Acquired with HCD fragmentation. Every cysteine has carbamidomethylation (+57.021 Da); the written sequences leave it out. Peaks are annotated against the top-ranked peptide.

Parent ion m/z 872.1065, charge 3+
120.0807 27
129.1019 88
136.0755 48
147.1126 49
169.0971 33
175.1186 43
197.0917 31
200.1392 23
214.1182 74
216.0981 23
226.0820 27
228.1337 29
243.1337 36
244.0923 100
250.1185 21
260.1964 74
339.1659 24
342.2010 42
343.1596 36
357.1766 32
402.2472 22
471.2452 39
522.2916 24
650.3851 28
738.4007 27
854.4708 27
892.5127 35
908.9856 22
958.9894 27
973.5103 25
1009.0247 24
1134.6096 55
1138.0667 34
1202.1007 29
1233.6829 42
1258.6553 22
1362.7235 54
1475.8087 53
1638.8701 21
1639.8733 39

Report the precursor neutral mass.
2613.298 Da, i.e. (m/z − 1.00728) × 3.

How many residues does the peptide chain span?
Number of residues: 21.

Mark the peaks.
147.1126 -> y1 +K, 260.1964 -> y2 +I, 522.2916 -> y4 +FD, 650.3851 -> y5 +K, 892.5127 -> y7 +LE, 1134.6096 -> y9 +NQ, 1233.6829 -> y10 +V, 1362.7235 -> y11 +E, 1475.8087 -> y12 +L, 738.4007 -> y12 2+, 1638.8701 -> y13 +Y, 214.1182 -> b2 +VN, 343.1596 -> b3 +E, 129.1019 -> y1-H2O, 197.0917 -> b2-NH3, 200.1392 -> NL-CO internal, 216.0981 -> NE-CO internal, 226.0820 -> NE-H2O internal, 228.1337 -> NL internal, 243.1337 -> LE internal, 244.0923 -> NE internal, 339.1659 -> ENL-H2O internal, 342.2010 -> LEV internal, 357.1766 -> ENL internal, 120.0807 -> immonium F, 136.0755 -> immonium Y, 1639.8733 -> y13 iso1

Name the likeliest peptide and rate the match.
- VNENLENYYLEVNQLEKFDIK - 0.99

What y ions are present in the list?
y1, y2, y4, y5, y7, y9, y10, y11, y12 and y13.

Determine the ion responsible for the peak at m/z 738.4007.
m/z 738.4007 is due to y12 2+, that is, the last 12 residues (LEVNQLEKFDIK), charge 2+.

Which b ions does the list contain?
b2 and b3.

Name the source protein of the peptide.
Lumican (LUM, P51884), residues 272 to 292.